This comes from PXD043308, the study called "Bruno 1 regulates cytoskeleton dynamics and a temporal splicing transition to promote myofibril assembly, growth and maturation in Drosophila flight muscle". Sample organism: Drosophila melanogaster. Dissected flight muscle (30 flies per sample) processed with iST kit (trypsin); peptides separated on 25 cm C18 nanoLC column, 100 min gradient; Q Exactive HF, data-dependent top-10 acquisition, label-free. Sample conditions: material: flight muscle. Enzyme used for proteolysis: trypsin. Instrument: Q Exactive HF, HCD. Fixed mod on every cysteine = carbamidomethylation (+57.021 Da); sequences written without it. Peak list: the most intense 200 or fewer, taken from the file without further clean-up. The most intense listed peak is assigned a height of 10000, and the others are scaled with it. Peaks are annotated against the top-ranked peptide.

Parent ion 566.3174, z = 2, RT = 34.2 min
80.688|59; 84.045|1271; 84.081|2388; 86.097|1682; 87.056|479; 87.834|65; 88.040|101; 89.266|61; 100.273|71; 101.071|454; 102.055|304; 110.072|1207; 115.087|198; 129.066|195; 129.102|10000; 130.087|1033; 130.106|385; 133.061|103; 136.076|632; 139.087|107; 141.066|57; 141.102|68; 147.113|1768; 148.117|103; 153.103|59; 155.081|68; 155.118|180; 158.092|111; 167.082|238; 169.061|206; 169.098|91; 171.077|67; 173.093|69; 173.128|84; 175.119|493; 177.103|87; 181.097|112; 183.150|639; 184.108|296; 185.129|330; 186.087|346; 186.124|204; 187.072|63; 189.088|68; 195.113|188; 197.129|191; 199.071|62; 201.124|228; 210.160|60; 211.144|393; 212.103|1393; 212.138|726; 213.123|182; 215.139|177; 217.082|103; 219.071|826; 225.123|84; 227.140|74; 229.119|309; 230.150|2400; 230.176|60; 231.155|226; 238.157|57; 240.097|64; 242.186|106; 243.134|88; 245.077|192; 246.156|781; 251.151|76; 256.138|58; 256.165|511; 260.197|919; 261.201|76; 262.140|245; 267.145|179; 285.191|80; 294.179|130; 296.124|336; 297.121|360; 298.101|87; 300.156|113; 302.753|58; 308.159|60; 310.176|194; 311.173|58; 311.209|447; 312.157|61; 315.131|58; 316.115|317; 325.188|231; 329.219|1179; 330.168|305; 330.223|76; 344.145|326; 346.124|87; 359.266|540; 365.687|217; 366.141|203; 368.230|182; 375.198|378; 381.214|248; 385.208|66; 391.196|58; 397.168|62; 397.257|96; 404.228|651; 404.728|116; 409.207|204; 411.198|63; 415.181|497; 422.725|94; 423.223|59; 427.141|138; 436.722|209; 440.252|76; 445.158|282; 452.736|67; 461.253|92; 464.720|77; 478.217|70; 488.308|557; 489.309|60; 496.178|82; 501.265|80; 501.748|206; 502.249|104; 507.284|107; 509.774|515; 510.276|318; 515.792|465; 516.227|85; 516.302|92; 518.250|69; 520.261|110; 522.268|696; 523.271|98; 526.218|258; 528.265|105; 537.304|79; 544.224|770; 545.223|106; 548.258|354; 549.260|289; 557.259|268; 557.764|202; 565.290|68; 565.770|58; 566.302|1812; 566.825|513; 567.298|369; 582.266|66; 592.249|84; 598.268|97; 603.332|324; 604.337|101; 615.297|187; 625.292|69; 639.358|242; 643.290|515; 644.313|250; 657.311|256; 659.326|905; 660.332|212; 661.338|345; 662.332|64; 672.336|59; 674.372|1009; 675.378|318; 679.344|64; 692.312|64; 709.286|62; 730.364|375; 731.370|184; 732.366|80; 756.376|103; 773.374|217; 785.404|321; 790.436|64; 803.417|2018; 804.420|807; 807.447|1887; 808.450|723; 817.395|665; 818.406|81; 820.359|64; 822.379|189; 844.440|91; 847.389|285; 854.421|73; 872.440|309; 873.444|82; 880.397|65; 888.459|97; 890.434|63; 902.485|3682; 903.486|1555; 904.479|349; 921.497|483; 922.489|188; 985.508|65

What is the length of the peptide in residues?
A total of 10 residues.

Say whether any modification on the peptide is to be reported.
None.

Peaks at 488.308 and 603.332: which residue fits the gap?
The step is 115.024; aspartate (D) has residue mass 115.027 and matches it.

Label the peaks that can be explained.
147.113 (y1); 260.197 (y2); 359.266 (y3); 488.308 (y4); 603.332 (y5); 674.372 (y6); 803.417 (y7); 902.485 (y8); 515.792 (y9 2+); 230.150 (b2); 329.219 (b3); 773.374 (b7); 872.440 (b8); 436.722 (b8 2+); 129.102 (y1-H2O); 130.087 (y1-NH3); 242.186 (y2-H2O); 785.404 (y7-H2O); 507.284 (y9-NH3 2+); 212.138 (b2-H2O); 213.123 (b2-NH3); 311.209 (b3-H2O); 440.252 (b4-H2O); 854.421 (b8-H2O); 844.440 (a8); 298.101 (EAD-H2O internal); 300.156 (VEA internal); 316.115 (EAD internal); 344.145 (DEV internal); 415.181 (VEAD internal); 445.158 (EADE internal); 84.045 (immonium E-H2O); 84.081 (immonium K-NH3); 86.097 (immonium L/I); 88.040 (immonium D); 102.055 (immonium E); 130.106 (y1-H2O isotope); 148.117 (y1 isotope); 231.155 (b2 isotope); 261.201 (y2 isotope); 330.223 (b3 isotope); 489.309 (y4 isotope); 604.337 (y5 isotope); 675.378 (y6 isotope); 804.420 (y7 isotope); 873.444 (b8 isotope); 903.486 (y8 isotope)

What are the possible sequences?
{"TKVEADEVLK": "99%"}

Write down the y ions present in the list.
y1, y2, y3, y4, y5, y6, y7, y8 and y9.

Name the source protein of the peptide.
FI20020p1 (Nt5c, A1Z7V9), residues 193 to 202 (shared; other genes: 1).